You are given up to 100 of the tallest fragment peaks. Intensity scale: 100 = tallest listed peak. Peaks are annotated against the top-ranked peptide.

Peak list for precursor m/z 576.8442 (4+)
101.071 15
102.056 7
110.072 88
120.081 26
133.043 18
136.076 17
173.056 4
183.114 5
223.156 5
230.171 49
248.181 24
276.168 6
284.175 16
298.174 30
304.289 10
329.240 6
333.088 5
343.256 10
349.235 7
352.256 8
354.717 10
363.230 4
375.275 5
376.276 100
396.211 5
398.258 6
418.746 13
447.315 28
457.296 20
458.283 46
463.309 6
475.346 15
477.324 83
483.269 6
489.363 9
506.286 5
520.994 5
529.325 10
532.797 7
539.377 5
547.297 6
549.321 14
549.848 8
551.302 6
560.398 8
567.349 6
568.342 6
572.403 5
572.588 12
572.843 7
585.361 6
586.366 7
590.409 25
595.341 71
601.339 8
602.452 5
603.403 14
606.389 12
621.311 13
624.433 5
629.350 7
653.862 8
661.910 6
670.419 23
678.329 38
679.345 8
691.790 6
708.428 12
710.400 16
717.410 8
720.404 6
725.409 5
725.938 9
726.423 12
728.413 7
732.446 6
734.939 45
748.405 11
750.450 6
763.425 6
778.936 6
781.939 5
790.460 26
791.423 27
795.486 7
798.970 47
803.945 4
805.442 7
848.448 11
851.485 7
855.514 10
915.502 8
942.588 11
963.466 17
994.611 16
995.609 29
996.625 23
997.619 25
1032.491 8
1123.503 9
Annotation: 376.28 y1 +K[+229.1629], 475.35 y2 +V, 603.40 y3 +Q, 732.45 y4 +E, 942.59 y6 +PL, 549.85 y7++ +R, 606.39 y8++ +L, 670.42 y9++ +Q, 734.94 y10++ +E, 798.97 y11++ +Q, 855.51 y12++ +L, 343.26 b1 +[+229.1629]-I, 458.28 b2 +D, 595.34 b3 +H, 298.17 b3++, 708.43 b4 +L, 354.72 b4++, 418.75 b5++ +Q, 483.27 b6++ +E, 547.30 b7++ +Q, 851.49 b12++, 915.50 b13++ +Q, 661.91 y9-NH3++, 725.94 y10-H2O++, 726.42 y10-NH3++, 790.46 y11-NH3++, 567.35 a3, 572.59 parent-NH3++++, 101.07 Imm-Q, 102.06 Imm-E, 110.07 Imm-H, 230.17 whole tag, 572.84 parent-NH3++++ isotope
Ranked matches:
1) [+229.1629]-IDHLQEQLRPLEQVK[+229.1629] (prob. 0.99)
Mods: a TMT 6/10/11-plex tag on the N-terminus and a TMT 6/10/11-plex tag on K15; Elemental formula: C97[13C]8H176N26[15N]2O29; Calculated mass: 2303.3367 Da; Precursor error: +4.8 ppm; Share of listed intensity explained: 49%; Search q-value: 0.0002; Neutral mass: 2303.348 Da

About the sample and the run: Sample from Rattus norvegicus. Sample details: material: adenohypophysis; multiplexed conditions: negative control and GnRH (gonadorelin) treated. Protein cleavage by trypsin. Measured on Q Exactive HF (HCD).